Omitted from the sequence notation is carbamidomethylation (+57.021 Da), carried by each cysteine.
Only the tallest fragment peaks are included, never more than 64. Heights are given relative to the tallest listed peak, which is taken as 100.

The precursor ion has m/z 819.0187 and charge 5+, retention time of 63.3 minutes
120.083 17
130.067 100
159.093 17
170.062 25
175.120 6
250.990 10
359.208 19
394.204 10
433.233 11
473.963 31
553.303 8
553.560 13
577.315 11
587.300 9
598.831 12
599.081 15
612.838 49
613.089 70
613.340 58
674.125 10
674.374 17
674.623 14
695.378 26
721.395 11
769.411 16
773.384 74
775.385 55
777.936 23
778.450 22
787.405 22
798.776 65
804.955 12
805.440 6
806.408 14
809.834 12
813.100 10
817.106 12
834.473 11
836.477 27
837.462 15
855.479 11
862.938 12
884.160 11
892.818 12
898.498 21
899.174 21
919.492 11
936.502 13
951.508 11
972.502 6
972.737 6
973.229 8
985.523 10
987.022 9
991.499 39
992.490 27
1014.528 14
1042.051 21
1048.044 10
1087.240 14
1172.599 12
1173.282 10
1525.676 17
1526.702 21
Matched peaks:
175.120	y1
787.405	y6
394.204	y6(2+)
721.395	y12(2+)
777.936	y13(2+)
834.473	y14(2+)
798.776	y20(3+)
836.477	y21(3+)
898.498	y22(3+)
769.411	y13-NH3(2+)
120.083	imm F
159.093	imm W
First choice: M(ox)EGVRWAFSCGTWLPSRAEWLLAVRSIQPEEKER, probability 60%
Neutral mass: 4090.057 Da

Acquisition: This sample is of Homo sapiens origin. Spectra were acquired by HCD fragmentation.